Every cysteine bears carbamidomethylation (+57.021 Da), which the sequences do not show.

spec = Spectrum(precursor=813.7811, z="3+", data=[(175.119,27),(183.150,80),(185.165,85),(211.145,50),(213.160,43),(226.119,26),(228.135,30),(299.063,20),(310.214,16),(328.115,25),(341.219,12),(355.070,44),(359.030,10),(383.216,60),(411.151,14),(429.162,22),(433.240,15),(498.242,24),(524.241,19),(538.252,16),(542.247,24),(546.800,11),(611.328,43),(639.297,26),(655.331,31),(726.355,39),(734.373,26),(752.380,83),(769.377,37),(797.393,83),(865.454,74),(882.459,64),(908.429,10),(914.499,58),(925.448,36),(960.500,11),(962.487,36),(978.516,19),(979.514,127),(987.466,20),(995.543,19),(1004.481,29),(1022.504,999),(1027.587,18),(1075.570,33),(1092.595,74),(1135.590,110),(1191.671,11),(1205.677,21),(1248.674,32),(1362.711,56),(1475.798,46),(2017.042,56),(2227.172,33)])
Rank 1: IVPLPDDTLLNLLPQADIDAHR
Reliability: weak, 50%
Competing matches: IVPLPDDTILNLLPQADIDAHR - weak, 50%
Peaks accounted for (top candidate): 175.119 y(1), 383.216 y(3), 498.242 y(4), 611.328 y(5), 726.355 y(6), 797.393 y(7), 925.448 y(8), 1022.504 y(9), 1135.590 y(10), 1248.674 y(11), 1362.711 y(12), 1475.798 y(13), 960.500 y(17)²⁺, 2017.042 y(18), 2227.172 y(20), 213.160 b(2), 310.214 b(3), 1191.671 b(11), 908.429 y(8)-NH3, 185.165 a(2), 183.150 internal PL-CO, 211.145 internal PL, 226.119 internal PQ, 228.135 internal LN, 328.115 internal PDD, 341.219 internal LLN, 429.162 internal PDDT, 538.252 internal PLPDD, 542.247 internal PDDTL, 639.297 internal PLPDDT, 655.331 internal PDDTLL

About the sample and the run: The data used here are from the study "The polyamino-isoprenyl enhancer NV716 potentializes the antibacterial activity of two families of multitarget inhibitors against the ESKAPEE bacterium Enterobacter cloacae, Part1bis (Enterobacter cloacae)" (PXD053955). Organism of origin: Enterobacter cloacae. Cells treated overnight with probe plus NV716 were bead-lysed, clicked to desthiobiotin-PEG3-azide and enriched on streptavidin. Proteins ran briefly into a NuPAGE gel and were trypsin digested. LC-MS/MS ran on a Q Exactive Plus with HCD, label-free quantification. Conditions of this sample: strain: ATCC 23355; material: cell lysate; extract: streptavidin enrichment of click-labelled proteins. enzyme=trypsin. Mass spectrometer used: Q Exactive Plus. These are deconvoluted peaks, so an ion of higher charge, the precursor included, can appear at its 1+ m/z.